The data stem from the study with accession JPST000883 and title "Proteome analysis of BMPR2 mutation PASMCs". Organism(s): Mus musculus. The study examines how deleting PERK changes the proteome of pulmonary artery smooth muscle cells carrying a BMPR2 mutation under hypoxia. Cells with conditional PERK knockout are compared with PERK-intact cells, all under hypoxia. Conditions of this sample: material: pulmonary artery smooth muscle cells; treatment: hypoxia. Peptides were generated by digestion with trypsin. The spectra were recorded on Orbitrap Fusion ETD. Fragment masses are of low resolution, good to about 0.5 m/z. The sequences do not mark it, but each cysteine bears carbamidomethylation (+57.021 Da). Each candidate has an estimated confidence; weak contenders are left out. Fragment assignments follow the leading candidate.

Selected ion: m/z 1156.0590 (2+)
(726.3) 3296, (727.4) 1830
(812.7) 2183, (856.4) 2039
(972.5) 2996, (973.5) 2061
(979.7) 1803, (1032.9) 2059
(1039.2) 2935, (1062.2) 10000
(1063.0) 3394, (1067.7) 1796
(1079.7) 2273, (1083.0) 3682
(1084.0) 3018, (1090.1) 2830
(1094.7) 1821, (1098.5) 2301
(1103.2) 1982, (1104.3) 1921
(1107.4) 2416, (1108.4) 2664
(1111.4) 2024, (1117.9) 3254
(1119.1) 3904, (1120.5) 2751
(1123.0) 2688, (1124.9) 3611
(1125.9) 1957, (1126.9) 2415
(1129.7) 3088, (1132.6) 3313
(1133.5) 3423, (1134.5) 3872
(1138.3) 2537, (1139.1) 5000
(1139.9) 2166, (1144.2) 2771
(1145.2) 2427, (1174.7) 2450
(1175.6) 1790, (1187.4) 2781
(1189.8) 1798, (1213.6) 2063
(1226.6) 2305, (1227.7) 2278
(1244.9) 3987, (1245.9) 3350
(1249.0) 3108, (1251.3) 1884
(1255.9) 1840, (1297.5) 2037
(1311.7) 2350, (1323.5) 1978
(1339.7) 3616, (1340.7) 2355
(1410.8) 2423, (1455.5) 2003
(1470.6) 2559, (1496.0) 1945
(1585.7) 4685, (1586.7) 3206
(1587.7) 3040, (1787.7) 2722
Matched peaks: 1585.7 b14+, 1083.0 b19++, 1339.7 b12+, 726.3 y6+, 1586.7 b14+ isotope, 972.5 y8+, 1787.7 b16+, 1470.6 b13+, 1340.7 b12+ isotope, 1226.6 b11+, 1098.5 b10+, 1213.6 y10+, 973.5 y8+ isotope, 856.4 b8+, 1455.5 y12+
Call: TTTRVPAELEQIMDSDTFEK (0.90)
Modified residues: none
Elemental formula: C98H159N25O37S
Calculated monoisotopic mass: 2310.1049 Da
Error: -0.6 ppm
Explained intensity: 24%
Backbone bonds with an ion: 8 of 19
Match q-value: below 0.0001
Source protein: CAAX prenyl protease 1 homolog (Zmpste24, Q80W54)
Residues: 47-66
Residues whose order the peaks leave open: T1-E8, L9-E10, S15-D16, T17-E19